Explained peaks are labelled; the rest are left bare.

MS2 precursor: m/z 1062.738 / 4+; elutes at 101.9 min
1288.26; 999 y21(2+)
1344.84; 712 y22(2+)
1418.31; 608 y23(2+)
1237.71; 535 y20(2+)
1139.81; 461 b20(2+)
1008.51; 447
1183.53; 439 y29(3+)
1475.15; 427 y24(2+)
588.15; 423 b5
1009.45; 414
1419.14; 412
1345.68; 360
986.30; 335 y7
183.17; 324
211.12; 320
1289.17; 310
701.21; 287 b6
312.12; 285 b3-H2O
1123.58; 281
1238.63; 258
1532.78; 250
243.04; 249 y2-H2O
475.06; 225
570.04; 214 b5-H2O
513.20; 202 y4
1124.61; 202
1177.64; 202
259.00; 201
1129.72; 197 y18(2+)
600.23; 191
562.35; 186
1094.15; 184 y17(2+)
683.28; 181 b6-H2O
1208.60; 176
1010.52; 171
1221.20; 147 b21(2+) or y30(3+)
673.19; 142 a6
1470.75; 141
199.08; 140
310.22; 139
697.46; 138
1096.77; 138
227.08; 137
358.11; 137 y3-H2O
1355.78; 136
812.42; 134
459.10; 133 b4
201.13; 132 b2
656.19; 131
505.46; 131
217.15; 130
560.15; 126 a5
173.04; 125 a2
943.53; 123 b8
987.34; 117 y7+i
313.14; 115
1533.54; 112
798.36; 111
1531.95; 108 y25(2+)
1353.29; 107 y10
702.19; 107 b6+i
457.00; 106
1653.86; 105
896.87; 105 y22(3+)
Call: LSEEEILENQDLFLTSEATDYGRQLHDDYFYHDEL
Match probability: 90%
Formula: C188H271N45O68; Bonds covered: 17 of 34; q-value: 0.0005; Protein match: Reticulocalbin-2 (Rcn2, Q8BP92); Location: 286-320; Order not shown by the fragments: L1-S2, L7-E8, N9-Q10, S16-E17, T19-D20, Y21-L25, H26-D28, Y29-Y31, H32-L35

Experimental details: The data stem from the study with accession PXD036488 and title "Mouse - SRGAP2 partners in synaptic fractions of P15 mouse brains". Sample: Mus musculus. Protein digestion was performed with trypsin. Acquisition details: instrument Orbitrap Fusion, fragmentation HCD. Low-resolution MS/MS; allow 0.5 m/z on fragment masses.